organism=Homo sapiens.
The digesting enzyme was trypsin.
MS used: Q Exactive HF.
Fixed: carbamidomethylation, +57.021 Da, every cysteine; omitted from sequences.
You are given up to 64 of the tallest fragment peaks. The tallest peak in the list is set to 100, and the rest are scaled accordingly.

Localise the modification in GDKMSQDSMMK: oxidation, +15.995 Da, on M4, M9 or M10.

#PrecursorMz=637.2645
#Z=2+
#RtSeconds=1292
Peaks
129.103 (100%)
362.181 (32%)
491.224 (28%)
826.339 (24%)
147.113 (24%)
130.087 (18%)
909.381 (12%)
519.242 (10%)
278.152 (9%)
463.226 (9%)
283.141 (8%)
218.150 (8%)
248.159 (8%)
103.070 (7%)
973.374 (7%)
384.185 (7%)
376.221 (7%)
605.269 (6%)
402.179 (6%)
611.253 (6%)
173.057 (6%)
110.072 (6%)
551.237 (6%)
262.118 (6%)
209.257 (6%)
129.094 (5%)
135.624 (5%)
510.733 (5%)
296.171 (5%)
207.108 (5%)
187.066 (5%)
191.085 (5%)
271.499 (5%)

M4 fits y5 at 611.253 and y7 at 826.339; the alternative, M9, fails to. Checked against y2 at 278.152, y5 at 611.253 and y7 at 826.339: M4 fits, no fit for M10. The site is M4, and the peptide is written GDKM[Oxidation]SQDSMMK.

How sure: very high
Marked peaks: y1-H2O (129.103), y1-NH3 (130.087), y1 (147.113), b2 (173.057), y2 (278.152), b3-H2O (283.141), b4-CH4SO (384.185), KM[Oxidation]SQ internal (491.224), y9-CH4SO++ (519.242), y9++ (551.237), y5 (611.253), y7 (826.339), y8-CH4SO (909.381), y8 (973.374)